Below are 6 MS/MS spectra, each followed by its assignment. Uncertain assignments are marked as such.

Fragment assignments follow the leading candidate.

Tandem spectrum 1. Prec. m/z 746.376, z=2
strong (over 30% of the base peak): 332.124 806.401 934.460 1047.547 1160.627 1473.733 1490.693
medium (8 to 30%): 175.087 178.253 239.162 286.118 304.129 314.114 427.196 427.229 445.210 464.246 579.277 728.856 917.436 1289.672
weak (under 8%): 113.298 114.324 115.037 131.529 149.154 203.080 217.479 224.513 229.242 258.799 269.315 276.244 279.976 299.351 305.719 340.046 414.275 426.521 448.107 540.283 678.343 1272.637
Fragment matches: nothing assigned
First choice: unassigned

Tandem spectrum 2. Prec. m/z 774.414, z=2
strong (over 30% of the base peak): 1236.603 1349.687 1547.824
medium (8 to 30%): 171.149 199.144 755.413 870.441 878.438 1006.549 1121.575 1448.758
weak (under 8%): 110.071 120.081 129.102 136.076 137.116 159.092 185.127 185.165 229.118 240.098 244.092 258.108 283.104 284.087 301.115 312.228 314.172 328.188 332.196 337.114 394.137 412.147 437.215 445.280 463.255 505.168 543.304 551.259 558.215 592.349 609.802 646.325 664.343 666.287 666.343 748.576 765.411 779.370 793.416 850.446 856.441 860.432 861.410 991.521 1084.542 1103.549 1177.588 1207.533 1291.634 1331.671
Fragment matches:
immonium F	120.081
immonium Y	136.076
a2	171.149
y1	185.127
b2	199.144
int. LD	229.118
b3	312.228
int. VLD	328.188
y2	332.196
y3	445.280
y4	592.349
y9-H2O^2	609.802
y10-H2O^2	666.343
y5	755.413
prec-H2O^2	765.411
b7	793.416
y6	870.441
y7	1006.549
b9	1103.549
y8	1121.575
y9	1236.603
y10-H2O	1331.671
y10	1349.687
y11	1448.758
prec	1547.824
First choice: VVLDDK[Label:13C(6)15N(2)]DYFLFR[Label:13C(6)15N(4)]
Confidence: 99%
Calculated monoisotopic mass: 1546.8150 Da

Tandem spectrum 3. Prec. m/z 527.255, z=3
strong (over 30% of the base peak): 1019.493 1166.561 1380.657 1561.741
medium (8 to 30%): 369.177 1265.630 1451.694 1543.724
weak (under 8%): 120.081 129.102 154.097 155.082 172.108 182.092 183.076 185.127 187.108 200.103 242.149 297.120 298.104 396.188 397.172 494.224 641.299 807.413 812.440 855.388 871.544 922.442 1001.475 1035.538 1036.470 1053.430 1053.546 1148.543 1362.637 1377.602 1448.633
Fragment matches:
immonium F	120.081
a2	172.108
b2-H2O	182.092
b2-NH3	183.076
y1	185.127
b2	200.103
y2	242.149
b3-H2O	297.120
b3-NH3	298.104
b4-H2O	396.188
b4-NH3	397.172
int. PDR[Label:13C(6)15N(4)]D	494.224
y5	641.299
y6	807.413
y7	922.442
y8-H2O	1001.475
y8	1019.493
b9-H2O	1036.470
y9-H2O	1148.543
y9	1166.561
y10	1265.630
y11-H2O	1362.637
y11	1380.657
y12	1451.694
First choice: QADVFPDR[Label:13C(6)15N(4)]DHFGR[Label:13C(6)15N(4)]
Confidence: 99%
Calculated monoisotopic mass: 1578.7442 Da

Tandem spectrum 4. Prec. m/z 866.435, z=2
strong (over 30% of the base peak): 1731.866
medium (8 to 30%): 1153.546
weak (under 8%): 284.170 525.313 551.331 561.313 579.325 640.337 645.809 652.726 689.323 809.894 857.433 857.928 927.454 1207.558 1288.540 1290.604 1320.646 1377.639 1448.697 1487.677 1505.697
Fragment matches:
y2	284.170
y4	525.313
a5	551.331
b5-H2O	561.313
b5	579.325
y5	640.337
y11^2	645.809
y12^2	689.323
y14^2	809.894
prec-H2O^2	857.433
prec-NH3^2	857.928
y8	927.454
y10	1153.546
b11	1207.558
y11	1290.604
b12	1320.646
y12	1377.639
b13	1448.697
y13-H2O	1487.677
y13	1505.697
prec	1731.866
First choice: LIQSHPESAEDLQEK[Label:13C(6)15N(2)]
Confidence: 99%
Calculated monoisotopic mass: 1730.8566 Da

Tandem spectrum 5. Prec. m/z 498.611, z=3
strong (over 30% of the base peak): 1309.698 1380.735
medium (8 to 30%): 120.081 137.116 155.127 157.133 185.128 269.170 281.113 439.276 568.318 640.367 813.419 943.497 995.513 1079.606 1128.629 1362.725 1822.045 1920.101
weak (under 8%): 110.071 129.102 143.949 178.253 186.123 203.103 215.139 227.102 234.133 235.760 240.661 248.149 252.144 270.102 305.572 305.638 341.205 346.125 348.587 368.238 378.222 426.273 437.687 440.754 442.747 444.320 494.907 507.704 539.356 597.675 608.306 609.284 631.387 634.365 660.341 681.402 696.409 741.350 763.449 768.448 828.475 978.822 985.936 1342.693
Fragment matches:
immonium F	120.081
y1-H2O	137.116
y1	155.127
a2	157.133
b2	185.128
y2-NH3	252.144
y2	269.170
y6^2	341.205
y3	368.238
y4	439.276
y5	568.318
y6	681.402
b7	813.419
y7	828.475
y8	943.497
y9	1079.606
y11	1309.698
y12-H2O	1362.725
y12	1380.735
First choice: IATEK[Label:13C(6)15N(2)]DFLEAVNK[Label:13C(6)15N(2)]
Confidence: 99%
Calculated monoisotopic mass: 1492.8108 Da

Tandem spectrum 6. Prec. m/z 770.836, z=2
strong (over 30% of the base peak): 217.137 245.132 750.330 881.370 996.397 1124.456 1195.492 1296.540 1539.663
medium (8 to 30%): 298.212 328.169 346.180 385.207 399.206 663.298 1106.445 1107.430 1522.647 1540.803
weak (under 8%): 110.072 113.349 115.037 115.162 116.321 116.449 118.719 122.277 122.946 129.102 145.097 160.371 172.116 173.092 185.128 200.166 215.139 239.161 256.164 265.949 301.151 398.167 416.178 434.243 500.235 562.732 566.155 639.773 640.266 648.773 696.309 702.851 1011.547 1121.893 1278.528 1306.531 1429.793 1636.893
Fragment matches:
int. TA-CO	145.097
int. TA	173.092
y1	185.128
int. LT	215.139
a2	217.137
b2	245.132
y2	256.164
int. TAQ	301.151
b3-H2O	328.169
b3	346.180
y3	385.207
b4-H2O	399.206
int. TAQD	416.178
y4	500.235
y9^2	562.732
y11-H2O^2	639.773
y11-NH3^2	640.266
y11^2	648.773
y5	663.298
y12-H2O^2	696.309
y6	750.330
y7	881.370
y8	996.397
y9-H2O	1106.445
y9-NH3	1107.430
y9	1124.456
y10	1195.492
y11-H2O	1278.528
y11	1296.540
First choice: MLTAQDMSYDEAR[Label:13C(6)15N(4)]
Confidence: 99%
Calculated monoisotopic mass: 1539.6573 Da

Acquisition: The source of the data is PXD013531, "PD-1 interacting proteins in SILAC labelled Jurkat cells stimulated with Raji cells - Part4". Sample: Homo sapiens. The study identifies proteins that interact with PD-1 in Jurkat T cells expressing Twin-Strep-tagged PD-1 after contact with SILAC heavy-labelled Raji B cells, expressing or lacking PD-L1, that present the superantigen SEE. Cells were analysed before stimulation and after 2 min of stimulation, in three independent replicates. Jurkat-PD-1-OST cells mixed with SILAC heavy (Lys8/Arg10) Raji cells plus SEE, lysed in n-dodecyl-β-maltoside, Strep-Tactin affinity purification, trypsin digestion; Orbitrap Fusion Lumos HCD data-dependent acquisition. The peptides result from digestion with trypsin. Acquisition was done on Orbitrap Fusion Lumos. Fragment m/z values are singly charged equivalents where a charge could be assigned, and as recorded otherwise.